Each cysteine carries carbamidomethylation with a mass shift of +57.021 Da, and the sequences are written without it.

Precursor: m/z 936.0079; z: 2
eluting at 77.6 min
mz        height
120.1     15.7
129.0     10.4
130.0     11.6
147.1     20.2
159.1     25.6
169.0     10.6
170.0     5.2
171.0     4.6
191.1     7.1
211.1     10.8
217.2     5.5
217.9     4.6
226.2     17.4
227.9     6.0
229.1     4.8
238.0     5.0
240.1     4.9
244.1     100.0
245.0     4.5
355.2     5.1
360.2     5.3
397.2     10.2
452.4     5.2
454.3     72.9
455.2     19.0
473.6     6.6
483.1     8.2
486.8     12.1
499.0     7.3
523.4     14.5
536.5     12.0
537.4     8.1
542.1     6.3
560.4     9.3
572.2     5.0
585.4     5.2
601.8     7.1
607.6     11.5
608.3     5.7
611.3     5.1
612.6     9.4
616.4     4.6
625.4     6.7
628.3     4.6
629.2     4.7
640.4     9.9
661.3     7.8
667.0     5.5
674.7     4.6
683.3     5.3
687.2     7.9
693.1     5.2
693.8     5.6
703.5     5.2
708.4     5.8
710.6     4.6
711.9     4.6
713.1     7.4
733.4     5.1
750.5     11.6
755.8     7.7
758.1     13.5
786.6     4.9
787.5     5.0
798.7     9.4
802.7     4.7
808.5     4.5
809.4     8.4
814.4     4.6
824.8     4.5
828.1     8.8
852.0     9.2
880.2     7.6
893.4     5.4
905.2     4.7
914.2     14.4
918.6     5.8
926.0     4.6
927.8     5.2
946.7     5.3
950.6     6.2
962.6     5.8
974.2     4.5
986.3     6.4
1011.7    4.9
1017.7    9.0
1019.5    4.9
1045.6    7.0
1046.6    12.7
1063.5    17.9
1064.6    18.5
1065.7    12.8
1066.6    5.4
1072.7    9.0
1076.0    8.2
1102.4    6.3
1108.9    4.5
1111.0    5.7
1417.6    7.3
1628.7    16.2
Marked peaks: y1 (147.1), y2 (244.1), y4 (454.3), y5 (640.4), y7 (808.5), y9 (1072.7), y12^2 (708.4), b9 (1063.5), b12 (1417.6), b13^2 (758.1), y1-H2O (129.0), y1-NH3 (130.0), y2-H2O (226.2), b9-H2O (1045.6), W immonium (159.1), y4 isotope (455.2)
Candidate: AVERLETYTPAWPLPK
Confidence: secure, 99%
Precursor mass error: +1.3 ppm | Share of listed intensity explained: 37% | Cleavages seen: 8 of 15 | Order not fixed by the main ion series: A1-R4, L5-T7, Y8-T9, P10-A11

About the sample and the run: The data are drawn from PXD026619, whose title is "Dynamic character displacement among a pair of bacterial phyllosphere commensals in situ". Species in the dataset: Rhizobium sp. Leaf68 and Sphingomonas sp. Leaf257. The proteins were cleaved with trypsin. Which instrument and fragmentation? Orbitrap Fusion and HCD. MS2 resolution: low (0.5 m/z tolerance).